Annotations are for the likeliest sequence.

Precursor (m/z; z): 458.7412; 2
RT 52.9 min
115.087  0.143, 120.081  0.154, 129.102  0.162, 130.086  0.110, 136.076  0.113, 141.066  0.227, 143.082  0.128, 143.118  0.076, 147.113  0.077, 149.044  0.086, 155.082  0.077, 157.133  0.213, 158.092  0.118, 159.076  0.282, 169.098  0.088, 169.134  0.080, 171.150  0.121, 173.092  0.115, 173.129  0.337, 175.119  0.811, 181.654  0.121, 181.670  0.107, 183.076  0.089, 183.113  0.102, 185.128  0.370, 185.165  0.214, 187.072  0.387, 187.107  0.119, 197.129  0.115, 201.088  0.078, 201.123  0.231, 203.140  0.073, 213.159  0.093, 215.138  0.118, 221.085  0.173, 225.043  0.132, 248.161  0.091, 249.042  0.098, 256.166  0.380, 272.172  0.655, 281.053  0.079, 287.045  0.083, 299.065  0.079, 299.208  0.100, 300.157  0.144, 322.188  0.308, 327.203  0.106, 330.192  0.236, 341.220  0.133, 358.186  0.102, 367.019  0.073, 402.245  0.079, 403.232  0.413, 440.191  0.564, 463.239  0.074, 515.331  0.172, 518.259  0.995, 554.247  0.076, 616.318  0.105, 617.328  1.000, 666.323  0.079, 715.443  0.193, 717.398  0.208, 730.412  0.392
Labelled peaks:
y1 +R	175.119
y3 +ID	403.232
y4 +D	518.259
y5 +V	617.328
y6 +I	730.412
b2 +GE	187.072
b3 +I	300.157
y1-NH3	158.092
a2	159.076
Likeliest peptide: GEIVDIDR
Match confidence: secure
Modifications: none; Elemental formula: C38H65N11O15; Theoretical neutral mass: 915.4662 Da; Intensity explained: 35%; Bond coverage: 5 of 7; From protein: Uncharacterized protein Rv2286c (Rv2286c, P9WLE7); Species: Mycobacterium tuberculosis; Residues whose order the peaks leave open: G1-E2, I6-D7

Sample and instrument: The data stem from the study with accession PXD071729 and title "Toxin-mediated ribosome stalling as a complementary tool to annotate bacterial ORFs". organism=Mycobacterium tuberculosis H37Rv. The protease used was trypsin. Measurements were performed with Orbitrap Eclipse as the instrument.